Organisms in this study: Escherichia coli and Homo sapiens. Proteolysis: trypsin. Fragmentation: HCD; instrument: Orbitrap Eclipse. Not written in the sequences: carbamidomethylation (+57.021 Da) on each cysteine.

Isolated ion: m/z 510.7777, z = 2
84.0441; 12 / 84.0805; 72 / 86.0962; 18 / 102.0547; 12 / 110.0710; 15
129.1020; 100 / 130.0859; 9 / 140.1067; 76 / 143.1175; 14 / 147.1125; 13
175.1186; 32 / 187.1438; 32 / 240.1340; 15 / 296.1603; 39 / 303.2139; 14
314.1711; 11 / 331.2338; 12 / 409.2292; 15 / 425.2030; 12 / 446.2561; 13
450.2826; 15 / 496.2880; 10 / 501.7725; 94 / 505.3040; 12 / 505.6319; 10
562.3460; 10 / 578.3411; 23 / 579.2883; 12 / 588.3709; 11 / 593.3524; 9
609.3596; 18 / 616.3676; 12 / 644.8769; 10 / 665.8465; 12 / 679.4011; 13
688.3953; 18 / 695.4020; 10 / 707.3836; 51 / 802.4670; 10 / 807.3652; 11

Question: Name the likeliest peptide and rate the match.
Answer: EK[+56.0262]EQFRK [0.90]

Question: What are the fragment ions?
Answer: 147.1125 y1, 303.2139 y2, 450.2826 y3, 578.3411 y4, 707.3836 y5, 446.2561 y6^2, 314.1711 b2, 129.1020 y1-H2O, 130.0859 y1-NH3, 296.1603 b2-H2O, 425.2030 b3-H2O, 102.0547 a1, 501.7725 precursor-H2O^2, 84.0441 immonium E-H2O, 84.0805 immonium K-NH3

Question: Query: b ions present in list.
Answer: b2.

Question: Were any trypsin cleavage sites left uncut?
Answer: 1 left uncut: after R6.

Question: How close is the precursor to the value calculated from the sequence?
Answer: The error is +0.8 ppm, given a calculated m/z of 510.7773.

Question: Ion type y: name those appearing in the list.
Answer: y1, y2, y3, y4, y5 and y6.